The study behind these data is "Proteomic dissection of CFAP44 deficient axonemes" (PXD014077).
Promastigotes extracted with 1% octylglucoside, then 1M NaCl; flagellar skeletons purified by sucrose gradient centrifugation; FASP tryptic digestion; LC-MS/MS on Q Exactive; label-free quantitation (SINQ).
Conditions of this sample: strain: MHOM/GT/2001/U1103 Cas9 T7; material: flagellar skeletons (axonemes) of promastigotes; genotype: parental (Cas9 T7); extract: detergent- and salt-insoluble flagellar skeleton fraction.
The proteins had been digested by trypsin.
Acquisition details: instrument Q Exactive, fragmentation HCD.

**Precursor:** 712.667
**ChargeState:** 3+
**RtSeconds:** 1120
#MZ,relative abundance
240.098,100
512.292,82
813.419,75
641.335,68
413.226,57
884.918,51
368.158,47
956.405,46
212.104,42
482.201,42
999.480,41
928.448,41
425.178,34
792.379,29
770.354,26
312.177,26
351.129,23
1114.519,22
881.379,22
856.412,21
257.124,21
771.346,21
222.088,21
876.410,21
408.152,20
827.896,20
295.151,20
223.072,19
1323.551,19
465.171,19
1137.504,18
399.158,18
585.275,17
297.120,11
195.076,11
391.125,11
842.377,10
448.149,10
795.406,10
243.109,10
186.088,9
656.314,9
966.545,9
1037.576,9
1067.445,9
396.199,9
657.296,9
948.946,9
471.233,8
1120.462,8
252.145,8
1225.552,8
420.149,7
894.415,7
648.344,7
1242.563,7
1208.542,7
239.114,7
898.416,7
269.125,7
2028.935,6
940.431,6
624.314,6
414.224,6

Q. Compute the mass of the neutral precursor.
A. 2134.979 Da, obtained as 3 × (m/z − 1.00728).

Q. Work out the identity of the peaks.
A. 312.177 [y2 +HR] | 413.226 [y3 +T] | 512.292 [y4 +V] | 641.335 [y5 +E] | 813.419 [y7 +TA] | 928.448 [y8 +D] | 999.480 [y9 +A] | 1114.519 [y10 +D] | 1242.563 [y11 +Q] | 792.379 [y14++ +NAR] | 827.896 [y15++ +A] | 856.412 [y16++ +G] | 884.918 [y17++ +G] | 948.946 [y18++ +Q] | 240.098 [b2 +(-17.03)-QQ] | 368.158 [b3 +Q] | 425.178 [b4 +G] | 482.201 [b5 +G] | 894.415 [b9] | 1137.504 [b11 +QD] | 1208.542 [b12 +A] | 1323.551 [b13 +D] | 295.151 [y2-NH3] | 396.199 [y3-NH3] | 624.314 [y5-NH3] | 795.406 [y7-H2O] | 1225.552 [y11-NH3] | 940.431 [y18-NH3++] | 222.088 [b2-H2O] | 223.072 [b2-NH3] | 351.129 [b3-NH3] | 408.152 [b4-NH3] | 465.171 [b5-NH3] | 876.410 [b9-H2O] | 1120.462 [b11-NH3] | 212.104 [a2] | 186.088 [internal QG] | 239.114 [internal TH] | 243.109 [internal QGG] | 257.124 [internal QQ] | 471.233 [internal ARQD]

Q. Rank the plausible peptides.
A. (-17.03)-QQQGGANARQDADTAEVTHR
Estimated confidence: 99%

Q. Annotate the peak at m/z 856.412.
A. m/z: 856.412 | Ion: y16++ | Description: the last 16 residues (GANARQDADTAEVTHR), charge 2+